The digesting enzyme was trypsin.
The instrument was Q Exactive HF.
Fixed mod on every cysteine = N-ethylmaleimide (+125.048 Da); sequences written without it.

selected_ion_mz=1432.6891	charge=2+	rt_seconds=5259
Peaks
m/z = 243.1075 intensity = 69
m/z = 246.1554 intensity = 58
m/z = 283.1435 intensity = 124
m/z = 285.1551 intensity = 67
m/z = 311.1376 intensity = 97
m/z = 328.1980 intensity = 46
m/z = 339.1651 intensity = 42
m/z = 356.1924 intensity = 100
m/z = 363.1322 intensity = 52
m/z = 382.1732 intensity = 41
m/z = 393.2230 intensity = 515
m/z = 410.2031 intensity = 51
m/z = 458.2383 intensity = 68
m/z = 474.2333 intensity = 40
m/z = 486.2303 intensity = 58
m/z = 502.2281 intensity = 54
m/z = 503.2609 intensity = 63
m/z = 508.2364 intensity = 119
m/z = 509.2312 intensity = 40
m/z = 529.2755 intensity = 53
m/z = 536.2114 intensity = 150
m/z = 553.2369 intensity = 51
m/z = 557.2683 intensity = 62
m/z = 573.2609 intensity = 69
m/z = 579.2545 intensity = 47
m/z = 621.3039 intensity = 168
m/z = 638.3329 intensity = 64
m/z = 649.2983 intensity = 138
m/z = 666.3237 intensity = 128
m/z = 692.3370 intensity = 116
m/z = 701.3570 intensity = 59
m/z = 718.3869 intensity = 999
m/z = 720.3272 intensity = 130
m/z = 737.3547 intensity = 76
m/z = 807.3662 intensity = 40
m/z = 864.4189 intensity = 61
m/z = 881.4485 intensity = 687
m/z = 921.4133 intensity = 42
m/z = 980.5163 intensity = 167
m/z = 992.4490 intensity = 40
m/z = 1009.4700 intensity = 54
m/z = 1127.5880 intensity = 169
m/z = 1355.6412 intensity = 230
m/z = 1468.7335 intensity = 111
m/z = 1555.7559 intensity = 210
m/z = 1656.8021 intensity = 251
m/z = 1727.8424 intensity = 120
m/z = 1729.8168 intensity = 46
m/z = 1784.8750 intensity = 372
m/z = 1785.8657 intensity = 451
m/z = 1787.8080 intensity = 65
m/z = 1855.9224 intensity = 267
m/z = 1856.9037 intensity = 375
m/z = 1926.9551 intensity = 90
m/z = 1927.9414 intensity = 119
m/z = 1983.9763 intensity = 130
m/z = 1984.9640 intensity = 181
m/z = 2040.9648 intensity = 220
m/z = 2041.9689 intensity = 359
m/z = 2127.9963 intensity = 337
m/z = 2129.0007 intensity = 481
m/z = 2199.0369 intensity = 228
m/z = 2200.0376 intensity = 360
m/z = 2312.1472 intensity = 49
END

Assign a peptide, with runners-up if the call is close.
#1 YFAGNLASGGAAGATSLCFVYPLDFAR (prob. 99%)

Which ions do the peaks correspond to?
243.1075 is int. AGN; 246.1554 is y2; 283.1435 is a2; 285.1551 is int. GNL; 311.1376 is b2; 356.1924 is int. AGNL; 382.1732 is b3; 393.2230 is y3; 410.2031 is int. FVY; 536.2114 is b5-NH3; 553.2369 is b5; 649.2983 is b6-NH3; 666.3237 is b6; 701.3570 is y6-NH3; 718.3869 is y6; 720.3272 is b7-NH3; 737.3547 is b7; 807.3662 is b8-NH3; 864.4189 is y14 2+; 881.4485 is y7; 921.4133 is b10-NH3; 980.5163 is y8; 992.4490 is b11-NH3; 1009.4700 is b11; 1127.5880 is y9; 1355.6412 is y10; 1468.7335 is y11; 1555.7559 is y12; 1656.8021 is y13; 1727.8424 is y14; 1784.8750 is y15; 1785.8657 is y15 isotope; 1855.9224 is y16; 1926.9551 is y17; 1983.9763 is y18; 1984.9640 is y18 isotope; 2040.9648 is y19; 2041.9689 is y19 isotope; 2127.9963 is y20; 2129.0007 is b21-H2O; 2199.0369 is y21; 2200.0376 is y21 isotope; 2312.1472 is y22

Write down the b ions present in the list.
b2, b3, b5, b6, b7 and b11.

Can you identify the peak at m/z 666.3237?
Peak m/z 666.3237 -> b6: the first 6 residues (YFAGNL), charge 1+.

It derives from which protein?
ADP/ATP translocase 1 (Slc25a4, Q05962), residues 112 to 138 (not unique: other genes encoding it, 1).